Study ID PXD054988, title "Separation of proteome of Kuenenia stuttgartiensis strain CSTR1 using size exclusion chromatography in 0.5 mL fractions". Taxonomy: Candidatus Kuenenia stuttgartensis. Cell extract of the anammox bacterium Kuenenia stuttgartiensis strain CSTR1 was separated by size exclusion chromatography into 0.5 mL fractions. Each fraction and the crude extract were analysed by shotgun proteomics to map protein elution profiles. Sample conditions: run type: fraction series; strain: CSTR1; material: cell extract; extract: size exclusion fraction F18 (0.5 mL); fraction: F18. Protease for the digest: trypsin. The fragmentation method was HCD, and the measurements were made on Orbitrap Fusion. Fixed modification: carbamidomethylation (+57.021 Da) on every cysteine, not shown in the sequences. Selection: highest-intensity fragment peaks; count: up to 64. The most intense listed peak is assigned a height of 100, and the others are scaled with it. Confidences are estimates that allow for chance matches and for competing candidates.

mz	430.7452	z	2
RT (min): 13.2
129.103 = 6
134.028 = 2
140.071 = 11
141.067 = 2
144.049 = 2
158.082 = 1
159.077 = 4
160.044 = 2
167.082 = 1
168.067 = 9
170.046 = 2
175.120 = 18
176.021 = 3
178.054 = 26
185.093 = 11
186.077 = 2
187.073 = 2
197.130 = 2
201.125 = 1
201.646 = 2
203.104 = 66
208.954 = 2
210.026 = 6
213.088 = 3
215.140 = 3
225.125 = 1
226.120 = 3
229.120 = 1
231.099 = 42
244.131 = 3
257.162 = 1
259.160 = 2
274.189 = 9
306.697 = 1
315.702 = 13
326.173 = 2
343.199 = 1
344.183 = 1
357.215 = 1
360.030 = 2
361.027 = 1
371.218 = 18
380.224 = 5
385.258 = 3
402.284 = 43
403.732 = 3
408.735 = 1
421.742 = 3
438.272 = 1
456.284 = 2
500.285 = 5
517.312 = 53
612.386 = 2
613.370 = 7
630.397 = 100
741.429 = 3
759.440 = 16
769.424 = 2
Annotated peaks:
ion	m/z
y1	175.12
LD-CO internal	201.13
a2	203.10
b2-H2O	213.09
LD internal	229.12
b2	231.10
DK internal	244.13
y2-NH3	257.16
y4++	259.16
y2	274.19
y5-H2O++	306.70
y5++	315.70
b3-H2O	326.17
DKV internal	343.20
b3	344.18
LDK internal	357.22
y6-H2O++	371.22
y6++	380.22
y3-NH3	385.26
y3	402.28
precursor-H2O++	421.74
LDKV internal	456.28
y4-NH3	500.29
y4	517.31
y5-H2O	612.39
y5-NH3	613.37
y5	630.40
y6-H2O	741.43
y6	759.44
Best candidate: TELDKVR, almost certain, 99%
Modified residues: none; Formula: C36H65N11O13; Monoisotopic mass: 859.4763 Da; Precursor error: -0.6 ppm; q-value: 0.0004; Source protein: peptidylprolyl isomerase (surA, Q1PW67); Taxon: Kuenenia stuttgartiensis; Order taken from the database: none